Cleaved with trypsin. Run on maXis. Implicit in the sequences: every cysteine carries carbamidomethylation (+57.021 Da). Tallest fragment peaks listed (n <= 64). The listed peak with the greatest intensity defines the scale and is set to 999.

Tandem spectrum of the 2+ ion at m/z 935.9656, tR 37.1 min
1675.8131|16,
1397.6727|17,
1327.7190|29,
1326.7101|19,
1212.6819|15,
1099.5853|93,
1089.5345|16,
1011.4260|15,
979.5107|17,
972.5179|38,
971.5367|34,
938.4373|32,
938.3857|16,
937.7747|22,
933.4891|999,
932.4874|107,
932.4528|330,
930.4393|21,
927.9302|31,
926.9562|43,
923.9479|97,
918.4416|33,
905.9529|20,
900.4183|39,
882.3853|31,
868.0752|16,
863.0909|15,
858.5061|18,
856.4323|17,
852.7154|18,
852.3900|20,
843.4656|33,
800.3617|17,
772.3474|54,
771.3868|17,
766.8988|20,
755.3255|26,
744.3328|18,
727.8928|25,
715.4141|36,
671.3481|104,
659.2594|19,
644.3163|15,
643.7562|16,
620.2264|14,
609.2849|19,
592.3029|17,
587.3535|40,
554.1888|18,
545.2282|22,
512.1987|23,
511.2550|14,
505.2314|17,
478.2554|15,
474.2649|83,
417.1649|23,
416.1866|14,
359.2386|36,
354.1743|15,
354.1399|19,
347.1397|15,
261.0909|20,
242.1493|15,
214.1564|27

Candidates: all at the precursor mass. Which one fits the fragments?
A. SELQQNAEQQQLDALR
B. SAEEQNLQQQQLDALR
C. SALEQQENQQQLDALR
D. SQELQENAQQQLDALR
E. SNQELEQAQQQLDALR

B, namely SAEEQNLQQQQLDALR. Matched ions (b and y): 9 for A, 16 for B, 8 for C, 8 for D and 9 for E.

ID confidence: 0.99
Annotation: y3 = 359.2386, y4 = 474.2649, y5 = 587.3535, y6 = 715.4141, y7 = 843.4656, y8 = 971.5367, y9 = 1099.5853, y10 = 1212.6819, y11 = 1326.7101, y12++ = 727.8928, b4 = 417.1649, b5 = 545.2282, b6 = 659.2594, b7 = 772.3474, b8 = 900.4183, b12 = 1397.6727, b7-NH3 = 755.3255, b8-H2O = 882.3853, b9-NH3 = 1011.4260, prec-H2O++ = 926.9562, y11 isotope = 1327.7190